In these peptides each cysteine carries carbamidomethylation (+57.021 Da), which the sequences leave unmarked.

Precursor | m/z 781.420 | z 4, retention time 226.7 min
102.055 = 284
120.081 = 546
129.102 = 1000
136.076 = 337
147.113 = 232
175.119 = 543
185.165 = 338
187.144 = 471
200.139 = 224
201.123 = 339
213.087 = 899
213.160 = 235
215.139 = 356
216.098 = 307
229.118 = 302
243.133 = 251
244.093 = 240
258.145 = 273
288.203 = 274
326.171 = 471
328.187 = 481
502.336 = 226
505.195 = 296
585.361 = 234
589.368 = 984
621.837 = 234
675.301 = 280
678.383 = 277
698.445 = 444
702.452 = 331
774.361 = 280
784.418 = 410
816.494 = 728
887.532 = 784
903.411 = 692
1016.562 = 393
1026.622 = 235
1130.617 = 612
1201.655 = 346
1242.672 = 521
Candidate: M(ox)VEEIGVELVVLDLPDLPEDKLAQSVQK - fairly confident, 90%
PTMs: oxidation on M1; Explained intensity: 37%; Observed mass: 3121.651 Da
Interpreted peaks:
imm E: 102.055
y1-H2O: 129.102
y1: 147.113
y2-NH3: 258.145
DLP internal: 326.171
VLD internal: 328.187
b4: 505.195
y11(2+): 621.837
b6: 675.301
y12(2+): 678.383
b7: 774.361
y14(2+): 784.418
b8: 903.411
y9: 1016.562
y11: 1242.672

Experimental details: This sample is of Homo sapiens origin. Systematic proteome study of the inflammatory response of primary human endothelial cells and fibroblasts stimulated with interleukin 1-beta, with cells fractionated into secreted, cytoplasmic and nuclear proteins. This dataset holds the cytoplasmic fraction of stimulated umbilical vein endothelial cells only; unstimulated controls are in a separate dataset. Experimental condition: strain: HUVEC (primary human umbilical vein endothelial cells); material: endothelial cells; treatment: interleukin 1-beta; extract: cytoplasmic fraction; method: Q Exactive, data-dependent acquisition, label-free. Proteolysis was carried out with trypsin. The experiment used HCD for fragmentation.